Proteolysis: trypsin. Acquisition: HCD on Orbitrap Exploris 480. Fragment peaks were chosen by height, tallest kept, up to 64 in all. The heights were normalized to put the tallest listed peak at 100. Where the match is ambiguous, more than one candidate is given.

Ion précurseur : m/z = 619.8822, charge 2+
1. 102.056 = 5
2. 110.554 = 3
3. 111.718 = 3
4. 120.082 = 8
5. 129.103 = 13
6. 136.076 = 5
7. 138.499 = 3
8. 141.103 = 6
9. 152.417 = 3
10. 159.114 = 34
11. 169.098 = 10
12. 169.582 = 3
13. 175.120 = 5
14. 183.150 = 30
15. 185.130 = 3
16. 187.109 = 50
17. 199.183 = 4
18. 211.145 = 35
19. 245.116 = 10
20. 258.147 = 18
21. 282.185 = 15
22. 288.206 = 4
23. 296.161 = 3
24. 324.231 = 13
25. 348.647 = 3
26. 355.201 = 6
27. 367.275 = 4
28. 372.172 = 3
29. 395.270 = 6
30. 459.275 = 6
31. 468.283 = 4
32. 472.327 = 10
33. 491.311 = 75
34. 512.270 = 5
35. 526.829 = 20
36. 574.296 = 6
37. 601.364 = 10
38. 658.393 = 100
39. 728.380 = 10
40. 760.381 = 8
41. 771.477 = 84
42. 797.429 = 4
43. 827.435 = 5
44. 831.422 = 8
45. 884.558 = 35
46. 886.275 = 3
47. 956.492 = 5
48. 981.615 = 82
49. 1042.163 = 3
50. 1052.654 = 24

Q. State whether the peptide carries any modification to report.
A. No, none to report.

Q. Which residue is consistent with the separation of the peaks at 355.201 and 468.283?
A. Spacing 113.082 -> leucine or isoleucine (L/I), residue mass 113.084.

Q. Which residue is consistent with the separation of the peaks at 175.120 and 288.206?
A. The peaks are 113.086 apart, matching leucine or isoleucine (L/I) with residue mass 113.084.

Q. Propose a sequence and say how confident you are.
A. SVAPLLGEAIIR
Match confidence: 0.99

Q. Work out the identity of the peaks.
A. {"175.12": "y1", "288.21": "y2", "472.33": "y4", "601.36": "y5", "658.39": "y6", "771.48": "y7", "884.56": "y8", "981.62": "y9", "491.31": "y9++", "1052.65": "y10", "526.83": "y10++", "187.11": "b2", "258.15": "b3", "355.20": "b4", "468.28": "b5", "169.10": "b2-H2O", "159.11": "a2", "183.15": "int. PL-CO", "185.13": "int. AI", "211.15": "int. PL", "282.19": "int. APL", "324.23": "int. PLL", "395.27": "int. APLL", "102.06": "E immonium"}

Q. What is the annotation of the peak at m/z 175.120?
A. m/z: 175.120 | Ion: y1 | Description: the last residue (R), charge 1+

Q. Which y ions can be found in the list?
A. y1, y2, y4, y5, y6, y7, y8, y9 and y10.

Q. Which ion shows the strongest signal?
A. You are looking at y6 at m/z 658.393, which corresponds to the last 6 residues (GEAIIR), charge 1+.